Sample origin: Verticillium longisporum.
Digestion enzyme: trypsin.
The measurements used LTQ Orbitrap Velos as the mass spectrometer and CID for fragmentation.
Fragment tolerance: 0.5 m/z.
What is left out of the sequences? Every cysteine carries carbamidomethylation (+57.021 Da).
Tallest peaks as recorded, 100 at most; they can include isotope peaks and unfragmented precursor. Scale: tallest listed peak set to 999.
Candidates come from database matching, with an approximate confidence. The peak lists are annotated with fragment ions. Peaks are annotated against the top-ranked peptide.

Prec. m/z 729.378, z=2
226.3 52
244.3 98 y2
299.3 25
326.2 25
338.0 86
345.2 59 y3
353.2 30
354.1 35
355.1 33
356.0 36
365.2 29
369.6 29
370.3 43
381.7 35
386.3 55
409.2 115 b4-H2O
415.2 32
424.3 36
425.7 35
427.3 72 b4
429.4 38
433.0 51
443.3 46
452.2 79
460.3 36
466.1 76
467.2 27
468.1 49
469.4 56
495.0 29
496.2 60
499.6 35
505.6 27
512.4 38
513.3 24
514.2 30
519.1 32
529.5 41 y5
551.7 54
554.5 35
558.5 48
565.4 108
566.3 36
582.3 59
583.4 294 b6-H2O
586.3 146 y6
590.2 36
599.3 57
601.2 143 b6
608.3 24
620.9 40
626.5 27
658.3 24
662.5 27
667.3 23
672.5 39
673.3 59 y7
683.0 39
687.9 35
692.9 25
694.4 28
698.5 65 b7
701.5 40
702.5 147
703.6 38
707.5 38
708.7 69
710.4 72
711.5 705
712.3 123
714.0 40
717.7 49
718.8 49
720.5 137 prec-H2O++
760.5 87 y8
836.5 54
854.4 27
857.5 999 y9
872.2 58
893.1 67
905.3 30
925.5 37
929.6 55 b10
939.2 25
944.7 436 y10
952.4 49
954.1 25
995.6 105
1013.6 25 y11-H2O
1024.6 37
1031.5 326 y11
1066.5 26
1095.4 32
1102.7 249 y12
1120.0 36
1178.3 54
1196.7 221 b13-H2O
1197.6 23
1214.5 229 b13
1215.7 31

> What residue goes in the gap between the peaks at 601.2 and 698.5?
Observed 97.3, residue mass 97.1, matched to proline (P).

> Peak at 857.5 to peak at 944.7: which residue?
Observed difference: 87.2. Matching residue: serine (S). Residue mass: 87.0.

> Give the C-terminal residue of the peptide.
The residue is lysine (K).

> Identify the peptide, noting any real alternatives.
ELLASSPSSGPSTPK
ID confidence: 99%

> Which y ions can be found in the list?
y2, y3, y5, y6, y7, y8, y9, y10, y11 and y12.